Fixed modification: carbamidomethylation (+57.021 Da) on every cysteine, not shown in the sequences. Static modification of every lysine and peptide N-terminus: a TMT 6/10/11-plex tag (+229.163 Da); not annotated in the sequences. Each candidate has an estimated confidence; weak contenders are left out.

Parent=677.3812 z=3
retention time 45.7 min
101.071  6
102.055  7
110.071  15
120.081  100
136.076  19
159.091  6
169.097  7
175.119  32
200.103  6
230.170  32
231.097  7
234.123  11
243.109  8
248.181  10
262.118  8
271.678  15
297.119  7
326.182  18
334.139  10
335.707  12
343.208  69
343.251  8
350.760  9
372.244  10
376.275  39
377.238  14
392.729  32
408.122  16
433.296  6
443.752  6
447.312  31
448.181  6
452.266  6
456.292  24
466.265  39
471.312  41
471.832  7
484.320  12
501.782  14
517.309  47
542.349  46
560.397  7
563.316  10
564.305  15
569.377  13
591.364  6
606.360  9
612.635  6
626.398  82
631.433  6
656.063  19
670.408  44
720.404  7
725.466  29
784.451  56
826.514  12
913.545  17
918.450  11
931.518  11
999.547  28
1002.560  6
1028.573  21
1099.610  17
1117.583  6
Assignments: immonium Q 101.071 | immonium F 120.081 | PA internal 169.097 | y1 175.119 | AQ internal 200.103 | whole tag 230.170 | NF-28 internal 234.123 | QN internal 243.109 | NF internal 262.118 | y3-17 326.182 | FAN[+0.9840] internal 334.139 | y3 343.208 | b2 372.244 | NFAN[+0.9840] internal 448.181 | y4 456.292 | b3 471.312 | b4 542.349 | y5 569.377 | y6 626.398 | b5 670.408 | y7 725.466 | b6 784.451 | y8 826.514 | y9 913.545 | b7 931.518 | b8 1002.560 | y10 1028.573 | y11 1099.610 | b9 1117.583
Likeliest peptide: AAVAQNFAN[+0.9840]STVGLIPAR [high]
PTMs: deamidation on N9; Chemical formula: C87[13C]4H149N24[15N]O27; Monoisotopic mass: 2029.1159 Da; Share of listed intensity explained: 60%; Bonds covered: 15 of 17; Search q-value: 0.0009; Stretches of unproven order: A1-A2, P16-A17

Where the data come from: organism=Oceanidesulfovibrio marinus. Conditions of this sample: run type: fraction series; strain: CS1; material: cells. The proteins had been digested by trypsin. Instrument: Q Exactive Plus; fragmentation: HCD.